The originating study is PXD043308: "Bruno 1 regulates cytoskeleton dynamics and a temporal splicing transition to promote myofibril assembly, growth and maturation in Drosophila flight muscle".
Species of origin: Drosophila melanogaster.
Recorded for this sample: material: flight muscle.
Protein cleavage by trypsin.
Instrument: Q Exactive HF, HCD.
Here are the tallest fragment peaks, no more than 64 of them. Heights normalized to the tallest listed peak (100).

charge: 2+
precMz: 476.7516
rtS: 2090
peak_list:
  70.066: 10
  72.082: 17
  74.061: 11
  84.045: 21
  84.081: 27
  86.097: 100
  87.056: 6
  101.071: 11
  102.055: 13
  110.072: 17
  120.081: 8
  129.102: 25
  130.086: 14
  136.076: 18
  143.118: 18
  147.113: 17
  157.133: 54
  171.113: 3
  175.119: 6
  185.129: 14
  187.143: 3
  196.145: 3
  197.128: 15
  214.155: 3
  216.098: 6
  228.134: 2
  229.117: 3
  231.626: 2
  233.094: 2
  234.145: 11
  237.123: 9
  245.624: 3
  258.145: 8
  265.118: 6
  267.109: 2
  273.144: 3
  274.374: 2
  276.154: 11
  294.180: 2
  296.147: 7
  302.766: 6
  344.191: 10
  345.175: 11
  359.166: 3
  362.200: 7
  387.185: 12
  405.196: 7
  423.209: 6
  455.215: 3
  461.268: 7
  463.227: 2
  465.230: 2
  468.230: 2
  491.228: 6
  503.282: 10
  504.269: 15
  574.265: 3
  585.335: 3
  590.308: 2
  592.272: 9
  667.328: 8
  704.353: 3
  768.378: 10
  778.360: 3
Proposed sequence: ALTYVEEK - near certain
Modifications: none | Mass error: -2.8 ppm | Share of listed intensity explained: 63% | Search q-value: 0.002
Assigned peaks:
- 72.082: Imm-V
- 74.061: Imm-T
- 84.045: Imm-E-H2O
- 84.081: Imm-K-NH3
- 86.097: Imm-L/I
- 102.055: Imm-E
- 129.102: y1-H2O
- 130.086: y1-NH3
- 136.076: Imm-Y
- 147.113: y1
- 157.133: a2
- 185.129: b2
- 229.117: VE internal
- 237.123: TY-CO internal
- 258.145: y2-H2O
- 265.118: TY internal
- 276.154: y2
- 387.185: y3-H2O
- 405.196: y3
- 504.269: y4
- 667.328: y5
- 768.378: y6